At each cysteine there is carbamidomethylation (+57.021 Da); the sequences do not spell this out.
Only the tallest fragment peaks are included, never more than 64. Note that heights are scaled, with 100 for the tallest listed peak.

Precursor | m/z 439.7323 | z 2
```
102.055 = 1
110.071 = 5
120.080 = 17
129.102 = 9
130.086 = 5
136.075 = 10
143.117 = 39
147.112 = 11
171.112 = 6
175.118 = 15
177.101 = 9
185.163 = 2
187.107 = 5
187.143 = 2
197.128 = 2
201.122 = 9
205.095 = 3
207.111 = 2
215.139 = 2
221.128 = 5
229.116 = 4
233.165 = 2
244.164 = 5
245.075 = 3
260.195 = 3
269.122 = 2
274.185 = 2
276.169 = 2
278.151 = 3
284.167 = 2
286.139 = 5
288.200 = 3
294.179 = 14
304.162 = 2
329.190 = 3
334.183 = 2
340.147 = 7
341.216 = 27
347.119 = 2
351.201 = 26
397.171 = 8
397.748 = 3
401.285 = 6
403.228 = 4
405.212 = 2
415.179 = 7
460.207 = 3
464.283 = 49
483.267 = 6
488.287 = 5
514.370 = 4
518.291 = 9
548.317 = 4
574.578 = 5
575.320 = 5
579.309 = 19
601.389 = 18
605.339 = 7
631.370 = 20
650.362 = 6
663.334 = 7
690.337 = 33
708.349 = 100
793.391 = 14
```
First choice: GIEDLGFK, 99%
PTMs: none | Chemical formula: C40H63N9O13 | Theoretical neutral mass: 877.4545 Da | Error: -5.1 ppm | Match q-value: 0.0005 | From protein: ATP-dependent RNA helicase (PPAR00522_LOCUS13054, A0A7S0V161) | Location: 121-128 | Observed mass: 877.450 Da | Order not fixed by the main ion series: G1-I2
Fragment ions: 102.055 [imm E], 120.080 [imm F], 129.102 [y(1)-H2O], 130.086 [y(1)-NH3], 143.117 [a(2)], 147.112 [y(1)], 171.112 [b(2)], 177.101 [GF-CO internal], 201.122 [DL-CO internal], 205.095 [GF internal], 229.116 [DL internal], 245.075 [ED internal], 276.169 [y(2)-H2O], 286.139 [DLG internal], 294.179 [y(2)], 351.201 [y(3)], 397.171 [b(4)-H2O], 415.179 [b(4)], 464.283 [y(4)], 579.309 [y(5)], 690.337 [y(6)-H2O], 708.349 [y(6)]

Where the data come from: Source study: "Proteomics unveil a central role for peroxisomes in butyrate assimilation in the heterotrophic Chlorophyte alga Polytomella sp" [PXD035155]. Material from Polytomella sp. SAG 198.80 was analysed. Sample details: strain: SAG 198.80; material: cells; medium: HAP medium with acetate (1 gC/L); time: exponential growth phase. The protease used was trypsin. MS instrument: Q Exactive HF.